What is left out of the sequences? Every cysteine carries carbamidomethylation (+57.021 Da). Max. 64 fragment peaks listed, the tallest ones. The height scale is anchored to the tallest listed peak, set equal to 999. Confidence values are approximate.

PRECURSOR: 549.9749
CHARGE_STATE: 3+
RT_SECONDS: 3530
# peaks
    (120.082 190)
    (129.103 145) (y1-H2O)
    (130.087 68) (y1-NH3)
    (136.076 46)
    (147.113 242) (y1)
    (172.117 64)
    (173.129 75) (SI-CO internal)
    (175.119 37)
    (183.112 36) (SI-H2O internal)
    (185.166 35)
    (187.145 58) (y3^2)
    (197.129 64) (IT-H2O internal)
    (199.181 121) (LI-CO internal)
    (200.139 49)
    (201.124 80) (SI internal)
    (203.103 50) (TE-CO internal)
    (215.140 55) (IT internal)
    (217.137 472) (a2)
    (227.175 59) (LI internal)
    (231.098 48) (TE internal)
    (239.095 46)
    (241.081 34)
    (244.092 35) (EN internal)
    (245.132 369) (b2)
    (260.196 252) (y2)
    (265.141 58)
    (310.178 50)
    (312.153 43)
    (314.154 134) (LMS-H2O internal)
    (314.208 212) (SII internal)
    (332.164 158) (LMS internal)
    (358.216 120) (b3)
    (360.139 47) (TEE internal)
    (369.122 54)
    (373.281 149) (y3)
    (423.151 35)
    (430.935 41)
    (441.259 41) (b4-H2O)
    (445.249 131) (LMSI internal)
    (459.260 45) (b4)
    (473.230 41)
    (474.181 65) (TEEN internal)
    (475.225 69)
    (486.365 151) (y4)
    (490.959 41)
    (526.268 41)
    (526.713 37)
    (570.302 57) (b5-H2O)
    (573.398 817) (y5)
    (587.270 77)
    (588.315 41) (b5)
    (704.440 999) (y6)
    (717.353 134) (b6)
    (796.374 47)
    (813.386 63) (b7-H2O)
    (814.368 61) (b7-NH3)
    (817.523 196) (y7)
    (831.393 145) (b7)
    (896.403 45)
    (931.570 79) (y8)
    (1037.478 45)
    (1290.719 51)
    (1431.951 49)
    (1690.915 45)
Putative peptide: MLITEENLMSIIIK
Confidence in the match: 0.99
Could also be: none close
Molecular formula: C73H130N16O22S2
Mass error: +2.5 ppm
Bond coverage: 12 of 13
Source protein: E3 ubiquitin-protein ligase UBR2 (UBR2, Q8IWV8)
Location: 430-443
Taxon: Homo sapiens
Neutral mass: 1646.903 Da
Order taken from the database: M1-L2

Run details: Source organism: Homo sapiens. The enzyme used for digestion was trypsin. Ion dissociation was performed by HCD.